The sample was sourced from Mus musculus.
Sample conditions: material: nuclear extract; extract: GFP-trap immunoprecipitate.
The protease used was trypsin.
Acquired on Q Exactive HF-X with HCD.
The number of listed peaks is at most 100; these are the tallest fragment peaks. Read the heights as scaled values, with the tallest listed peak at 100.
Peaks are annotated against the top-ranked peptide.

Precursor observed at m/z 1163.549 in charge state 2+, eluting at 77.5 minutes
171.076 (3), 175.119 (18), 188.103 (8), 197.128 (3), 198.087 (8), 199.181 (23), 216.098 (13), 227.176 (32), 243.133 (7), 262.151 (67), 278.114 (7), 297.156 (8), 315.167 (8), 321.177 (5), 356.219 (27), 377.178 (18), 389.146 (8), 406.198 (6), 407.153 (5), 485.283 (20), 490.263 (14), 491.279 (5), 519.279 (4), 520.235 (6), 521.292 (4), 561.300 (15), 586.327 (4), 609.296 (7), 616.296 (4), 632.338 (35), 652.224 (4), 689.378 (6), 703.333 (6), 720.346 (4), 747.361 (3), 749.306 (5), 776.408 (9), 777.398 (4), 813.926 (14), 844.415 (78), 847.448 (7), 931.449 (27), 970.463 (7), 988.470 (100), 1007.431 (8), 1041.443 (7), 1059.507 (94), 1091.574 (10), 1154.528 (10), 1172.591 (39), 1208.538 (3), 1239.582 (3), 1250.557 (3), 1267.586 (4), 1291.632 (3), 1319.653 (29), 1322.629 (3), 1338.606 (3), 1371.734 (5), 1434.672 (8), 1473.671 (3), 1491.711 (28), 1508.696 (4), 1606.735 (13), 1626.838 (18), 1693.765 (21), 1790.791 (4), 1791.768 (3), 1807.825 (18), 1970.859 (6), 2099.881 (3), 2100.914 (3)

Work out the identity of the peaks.
175.119 y1; 198.087 int. AGS-18; 199.181 a2; 216.098 int. AGS; 227.176 b2; 243.133 int. LE; 262.151 y2; 278.114 int. YN; 356.219 b3; 377.178 y3; 389.146 int. EYN-18; 406.198 int. LEY; 407.153 int. EYN; 490.263 y4; 519.279 b4; 561.300 y5; 616.296 b5-17; 632.338 y6; 703.333 b6-17; 747.361 y7; 844.415 y8; 931.449 y9; 970.463 y10-18; 988.470 y10; 1007.431 b9; 1059.507 y11; 1154.528 precursor-18^2+; 1172.591 y12; 1239.582 a11; 1250.557 b11-17; 1267.586 b11; 1319.653 y13; 1338.606 b12; 1434.672 y14; 1491.711 y15; 1606.735 y16; 1693.765 y17; 1790.791 y18-17; 1807.825 y18; 1970.859 y19

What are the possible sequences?
ILEYNSDGDFLAGSPDAALDSR, 99%

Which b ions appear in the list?
b2, b3, b4, b9, b11 and b12.